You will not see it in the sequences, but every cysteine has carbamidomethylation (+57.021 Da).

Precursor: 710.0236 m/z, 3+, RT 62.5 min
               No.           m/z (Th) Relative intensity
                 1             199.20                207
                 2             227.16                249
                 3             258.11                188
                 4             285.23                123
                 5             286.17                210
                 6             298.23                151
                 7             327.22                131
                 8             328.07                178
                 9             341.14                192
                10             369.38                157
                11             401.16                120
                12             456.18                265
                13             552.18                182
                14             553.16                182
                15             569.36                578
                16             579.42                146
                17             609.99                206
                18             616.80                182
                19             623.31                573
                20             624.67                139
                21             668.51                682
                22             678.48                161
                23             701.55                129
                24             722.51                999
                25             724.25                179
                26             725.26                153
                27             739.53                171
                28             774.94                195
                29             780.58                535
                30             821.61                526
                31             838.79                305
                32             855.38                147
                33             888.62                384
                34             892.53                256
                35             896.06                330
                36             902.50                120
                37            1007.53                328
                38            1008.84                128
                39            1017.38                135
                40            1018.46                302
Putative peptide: LLAAAEPDDPQDAVVANQYK (prob. 0.99)
PTMs: none
Chemical formula: C93H146N24O33
Matched intensity: 50%
Cleavages seen: 10 of 19
Organism: Mus musculus
Neutral mass: 2127.049 Da
Cleavage: one end was not made by the enzyme
Residues the ladder does not order: A5-E6, P7-D9, P10-Q11, A16-K20
Fragment ions: 199.20 a2, 227.16 b2, 285.23 b6(2+), 298.23 b3, 369.38 b4, 552.18 y4 or b11-H2O(2+), 569.36 b6, 609.99 b12-H2O(2+), 616.80 y11(2+), 623.31 y5, 722.51 y6, 780.58 y14(2+), 821.61 y7, 892.53 y8, 1007.53 y9

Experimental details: Derived from Mus musculus. Digestion enzyme: trypsin. Which instrument and fragmentation? Orbitrap Eclipse and HCD. Expect fragment mass errors of up to 0.5 m/z.